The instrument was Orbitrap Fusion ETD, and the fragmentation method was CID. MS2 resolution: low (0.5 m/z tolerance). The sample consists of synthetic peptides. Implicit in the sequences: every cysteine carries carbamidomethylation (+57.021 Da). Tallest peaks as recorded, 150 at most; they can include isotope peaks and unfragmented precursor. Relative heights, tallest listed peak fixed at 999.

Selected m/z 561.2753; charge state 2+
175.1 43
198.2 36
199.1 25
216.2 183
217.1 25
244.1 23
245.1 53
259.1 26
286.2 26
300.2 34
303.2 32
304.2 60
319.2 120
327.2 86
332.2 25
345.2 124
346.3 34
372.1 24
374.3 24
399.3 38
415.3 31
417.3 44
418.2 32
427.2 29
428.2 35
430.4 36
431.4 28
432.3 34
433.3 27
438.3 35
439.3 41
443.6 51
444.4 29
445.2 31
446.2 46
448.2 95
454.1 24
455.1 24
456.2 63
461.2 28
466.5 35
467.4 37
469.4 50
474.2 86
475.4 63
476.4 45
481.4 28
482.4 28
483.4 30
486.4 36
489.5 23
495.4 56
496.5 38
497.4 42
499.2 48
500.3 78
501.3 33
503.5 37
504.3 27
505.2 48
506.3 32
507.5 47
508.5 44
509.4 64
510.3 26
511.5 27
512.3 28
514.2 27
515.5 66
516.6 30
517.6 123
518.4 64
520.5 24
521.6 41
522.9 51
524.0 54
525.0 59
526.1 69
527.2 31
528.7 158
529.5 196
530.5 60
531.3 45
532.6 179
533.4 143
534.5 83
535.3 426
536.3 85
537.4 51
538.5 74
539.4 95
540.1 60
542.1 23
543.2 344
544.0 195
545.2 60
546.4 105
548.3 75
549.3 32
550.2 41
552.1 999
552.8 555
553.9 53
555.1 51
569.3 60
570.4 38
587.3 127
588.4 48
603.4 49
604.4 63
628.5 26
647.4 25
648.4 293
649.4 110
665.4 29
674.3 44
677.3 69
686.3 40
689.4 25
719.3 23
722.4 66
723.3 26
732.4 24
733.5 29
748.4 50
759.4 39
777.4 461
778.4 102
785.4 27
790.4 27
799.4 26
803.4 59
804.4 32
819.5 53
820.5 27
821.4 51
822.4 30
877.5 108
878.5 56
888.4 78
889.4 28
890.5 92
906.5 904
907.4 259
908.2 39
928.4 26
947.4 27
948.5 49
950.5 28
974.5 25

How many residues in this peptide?
Length: 10 residues.

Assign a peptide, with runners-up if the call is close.
1. SKEELSEGSR, firm, 99%

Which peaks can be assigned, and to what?
175.1 is y1, 198.2 is b2-H2O, 216.2 is b2, 319.2 is y3, 327.2 is b3-H2O, 345.2 is b3, 448.2 is y4, 456.2 is b4-H2O, 474.2 is b4, 535.3 is y5, 536.3 is y5 iso1, 552.1 is precursor-H2O^2+, 569.3 is b5-H2O, 587.3 is b5, 588.4 is b5 iso1, 648.4 is y6, 649.4 is y6 iso1, 674.3 is b6, 759.4 is y7-H2O, 777.4 is y7, 778.4 is y7 iso1, 785.4 is b7-H2O, 803.4 is b7, 804.4 is b7 iso1, 888.4 is y8-H2O, 906.5 is y8, 907.4 is y8 iso1, 947.4 is b9

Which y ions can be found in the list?
y1, y3, y4, y5, y6, y7 and y8.